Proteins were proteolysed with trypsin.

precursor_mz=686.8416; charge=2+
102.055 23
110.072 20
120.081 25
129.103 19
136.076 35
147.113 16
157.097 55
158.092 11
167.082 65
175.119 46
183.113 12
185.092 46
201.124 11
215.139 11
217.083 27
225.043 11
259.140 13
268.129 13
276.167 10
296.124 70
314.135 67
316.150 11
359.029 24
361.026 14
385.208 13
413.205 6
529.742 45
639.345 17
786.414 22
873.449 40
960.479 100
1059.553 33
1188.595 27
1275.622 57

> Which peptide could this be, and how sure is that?
* PSEVSSFSYLTR	99%

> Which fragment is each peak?
960.479 -> y8 | 296.124 -> b3-H2O | 314.135 -> b3 | 167.082 -> b2-H2O | 1275.622 -> y11 | 157.097 -> a2 | 185.092 -> b2 | 175.119 -> y1 | 873.449 -> y7 | 136.076 -> imm Y | 1059.553 -> y9 | 217.083 -> internal SE | 1188.595 -> y10 | 120.081 -> imm F | 102.055 -> imm E | 786.414 -> y6 | 639.345 -> y5 | 259.140 -> y2-NH3 | 385.208 -> a4 | 316.150 -> internal SEV | 158.092 -> y1-NH3 | 215.139 -> internal LT | 276.167 -> y2 | 413.205 -> b4

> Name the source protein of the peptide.
isopentenyl-diphosphate Delta-isomerase (Idi2l3, A0ABK0LRA8), residues 165 to 176; number of other genes with the same peptide: 2.

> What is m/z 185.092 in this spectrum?
For m/z 185.092, the assignment is b2: the first 2 residues (PS), charge 1+.

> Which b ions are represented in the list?
b2, b3 and b4.

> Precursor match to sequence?
The error is +1.2 ppm relative to the theoretical m/z of 686.8408.